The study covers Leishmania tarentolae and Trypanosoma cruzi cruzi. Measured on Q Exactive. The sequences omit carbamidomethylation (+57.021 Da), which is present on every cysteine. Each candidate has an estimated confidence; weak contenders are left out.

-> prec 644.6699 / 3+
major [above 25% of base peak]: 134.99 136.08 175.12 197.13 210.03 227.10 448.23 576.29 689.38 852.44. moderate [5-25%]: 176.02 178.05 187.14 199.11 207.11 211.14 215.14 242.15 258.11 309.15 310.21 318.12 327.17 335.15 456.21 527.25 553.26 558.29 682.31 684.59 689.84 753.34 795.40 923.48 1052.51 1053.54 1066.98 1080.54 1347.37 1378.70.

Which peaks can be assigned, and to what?
| m/z | ion |
|---|---|
| 136.08 | immonium Y |
| 175.12 | y1 |
| 187.14 | a2 |
| 197.13 | b2-H2O |
| 199.11 | internal-PT |
| 211.14 | internal-LP |
| 215.14 | b2 |
| 227.10 | internal-PE |
| 242.15 | internal-LQ |
| 258.11 | internal-QE |
| 309.15 | internal-PTQ-H2O |
| 310.21 | b3-H2O |
| 318.12 | y2-NH3 |
| 327.17 | internal-PTQ |
| 335.15 | y2 |
| 448.23 | y3 |
| 456.21 | internal-EPTQ |
| 527.25 | internal-PTQEA |
| 553.26 | internal-PEPTQ |
| 558.29 | y4-H2O |
| 576.29 | y4 |
| 682.31 | internal-PEPTQE |
| 689.38 | y5 |
| 689.84 | y11^2+ |
| 852.44 | y6 |
| 923.48 | y7 |
| 1052.51 | y8 |
| 1080.54 | b10 |
| 1378.70 | y11 |

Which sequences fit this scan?
- LTLPEPTQEAYLQLCR (very strong, 99%)

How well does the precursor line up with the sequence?
Referenced to the computed m/z of 644.6680, the error is +2.9 ppm.